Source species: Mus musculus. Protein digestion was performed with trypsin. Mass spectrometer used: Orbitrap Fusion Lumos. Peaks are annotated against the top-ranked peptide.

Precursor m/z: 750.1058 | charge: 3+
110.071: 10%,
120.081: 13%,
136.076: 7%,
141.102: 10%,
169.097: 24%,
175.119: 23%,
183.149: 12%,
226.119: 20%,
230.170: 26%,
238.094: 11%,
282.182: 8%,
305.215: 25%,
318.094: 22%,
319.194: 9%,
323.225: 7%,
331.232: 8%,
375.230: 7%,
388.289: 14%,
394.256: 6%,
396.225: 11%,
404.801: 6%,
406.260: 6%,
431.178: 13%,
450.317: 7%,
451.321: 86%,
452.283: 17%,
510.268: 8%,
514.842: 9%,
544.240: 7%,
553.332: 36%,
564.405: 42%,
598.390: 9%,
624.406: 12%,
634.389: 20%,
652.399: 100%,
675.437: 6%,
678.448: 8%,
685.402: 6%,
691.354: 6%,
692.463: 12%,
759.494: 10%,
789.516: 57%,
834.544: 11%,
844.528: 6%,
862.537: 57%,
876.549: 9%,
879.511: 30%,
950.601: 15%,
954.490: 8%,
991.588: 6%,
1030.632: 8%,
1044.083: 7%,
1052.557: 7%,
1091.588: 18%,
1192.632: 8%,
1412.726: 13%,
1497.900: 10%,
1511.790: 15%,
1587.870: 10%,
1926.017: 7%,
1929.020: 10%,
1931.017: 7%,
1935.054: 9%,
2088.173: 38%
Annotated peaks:
y1 +R	175.119
y6	879.511
y8 +PD	1091.588
y9 +T	1192.632
y11 +GY	1412.726
y12 +V	1511.790
b7++	685.402
b8 +W[Dioxidation]	1587.870
imm F	120.081
imm Y	136.076
whole tag	305.215
Possible identities: {"[TMTpro]-K[TMTpro]VGYTPDW[Dioxidation]IFLLR": 0.40}
Precursor neutral mass: 2247.296 Da